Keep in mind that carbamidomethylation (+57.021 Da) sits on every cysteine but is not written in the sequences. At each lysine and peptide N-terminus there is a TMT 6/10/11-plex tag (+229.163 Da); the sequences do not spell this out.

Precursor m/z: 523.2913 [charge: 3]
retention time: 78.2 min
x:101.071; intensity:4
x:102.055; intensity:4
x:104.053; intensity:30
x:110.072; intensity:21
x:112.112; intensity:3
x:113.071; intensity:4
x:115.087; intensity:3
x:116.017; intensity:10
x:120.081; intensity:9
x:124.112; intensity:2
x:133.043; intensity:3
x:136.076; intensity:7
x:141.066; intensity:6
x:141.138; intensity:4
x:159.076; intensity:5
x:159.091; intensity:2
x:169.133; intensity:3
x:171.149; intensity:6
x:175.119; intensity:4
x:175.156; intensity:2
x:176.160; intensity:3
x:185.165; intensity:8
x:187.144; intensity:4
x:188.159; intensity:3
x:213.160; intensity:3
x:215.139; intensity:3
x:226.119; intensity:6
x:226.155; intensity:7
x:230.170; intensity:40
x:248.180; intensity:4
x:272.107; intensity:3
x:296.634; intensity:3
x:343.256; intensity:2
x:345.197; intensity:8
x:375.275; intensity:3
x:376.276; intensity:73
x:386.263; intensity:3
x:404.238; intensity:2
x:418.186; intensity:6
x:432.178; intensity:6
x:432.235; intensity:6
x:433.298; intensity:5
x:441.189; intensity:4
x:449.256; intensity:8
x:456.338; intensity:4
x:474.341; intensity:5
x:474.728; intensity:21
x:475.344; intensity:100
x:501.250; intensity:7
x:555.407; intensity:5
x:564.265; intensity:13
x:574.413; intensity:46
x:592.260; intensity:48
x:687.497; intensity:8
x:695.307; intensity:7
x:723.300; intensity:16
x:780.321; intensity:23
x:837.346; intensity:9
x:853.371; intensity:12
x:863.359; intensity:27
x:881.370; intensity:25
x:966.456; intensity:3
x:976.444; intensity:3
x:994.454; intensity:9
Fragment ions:
* 376.276 = y1
* 475.344 = y2
* 574.413 = y3
* 687.497 = y4
* 345.197 = b1
* 592.260 = b3
* 723.300 = b4
* 780.321 = b5
* 881.370 = b6
* 994.454 = b7
* 386.263 = y5-NH3 2+
* 863.359 = b6-H2O
* 976.444 = b7-H2O
* 404.238 = a2
* 564.265 = a3
* 695.307 = a4
* 853.371 = a6
* 966.456 = a7
* 141.066 = int(GT-H2O)
* 159.076 = int(GT)
* 185.165 = int(LV-CO)
* 187.144 = int(TL-CO)
* 213.160 = int(LV)
* 215.139 = int(TL)
* 104.053 = imm M
* 133.043 = imm C(cam)
* 230.170 = cleaved tag
Call: DSCMGTLVVK
Confidence in the match: 99%
Chemical formula: C61[13C]8H120N14[15N]2O20S2; Theoretical neutral mass: 1566.8515 Da; Precursor mass error: +0.3 ppm; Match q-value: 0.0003; Observed mass: 1566.852 Da; Order taken from the database: S2-C3

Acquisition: Material from Canis lupus familiaris was analysed. Sample details: material: cerebrospinal fluid. The protease used was trypsin. The mass spectrometer was Q Exactive Plus.